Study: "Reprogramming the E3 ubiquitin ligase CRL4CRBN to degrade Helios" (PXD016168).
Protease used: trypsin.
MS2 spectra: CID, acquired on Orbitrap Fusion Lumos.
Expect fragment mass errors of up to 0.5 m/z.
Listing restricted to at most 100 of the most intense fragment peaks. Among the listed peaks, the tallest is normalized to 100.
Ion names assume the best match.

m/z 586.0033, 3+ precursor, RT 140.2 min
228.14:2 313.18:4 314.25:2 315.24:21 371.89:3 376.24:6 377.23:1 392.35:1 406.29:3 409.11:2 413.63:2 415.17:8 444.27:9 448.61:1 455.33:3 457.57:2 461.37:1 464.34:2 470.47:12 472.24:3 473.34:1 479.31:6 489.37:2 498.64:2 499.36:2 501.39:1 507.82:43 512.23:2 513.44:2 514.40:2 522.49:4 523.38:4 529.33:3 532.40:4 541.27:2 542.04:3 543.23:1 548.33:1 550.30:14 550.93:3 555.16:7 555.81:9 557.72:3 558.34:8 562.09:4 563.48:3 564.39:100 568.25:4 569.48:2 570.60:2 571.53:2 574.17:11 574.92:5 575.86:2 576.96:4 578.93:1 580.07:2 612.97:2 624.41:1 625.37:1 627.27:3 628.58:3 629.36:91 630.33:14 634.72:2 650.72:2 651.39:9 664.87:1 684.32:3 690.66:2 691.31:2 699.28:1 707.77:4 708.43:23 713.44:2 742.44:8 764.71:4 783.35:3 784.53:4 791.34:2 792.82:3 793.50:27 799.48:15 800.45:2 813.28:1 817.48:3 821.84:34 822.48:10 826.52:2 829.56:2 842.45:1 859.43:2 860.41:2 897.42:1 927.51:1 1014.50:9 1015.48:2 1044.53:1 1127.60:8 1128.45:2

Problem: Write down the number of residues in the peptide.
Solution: 14 residues.

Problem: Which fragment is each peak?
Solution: {"y4+": 532.40, "y5+ +P": 629.36, "y5++": 315.24, "y7+ +GI": 799.48, "y13++": 713.44, "b2+ +[+229.1629]-TL": 444.27, "b3+ +P": 541.27, "b6++ +SNS": 415.17, "b7++ +Q": 479.31, "b9+ +GI": 1127.60, "b9++": 564.39, "b7-H2O++": 470.47, "y9++ or b8++": 507.82, "b8+ or y9+": 1014.50, "y5+ isotope": 630.33, "y7+ isotope": 800.45}

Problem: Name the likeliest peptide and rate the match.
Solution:
1. [+229.1629]-TLPSNSQGIPPFLR 0.99

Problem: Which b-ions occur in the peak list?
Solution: b2, b3, b6, b7 and b9.

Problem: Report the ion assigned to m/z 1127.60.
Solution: The peak at m/z 1127.60 is assigned to b9+, which represents the first 9 residues (TLPSNSQGI), charge 1+.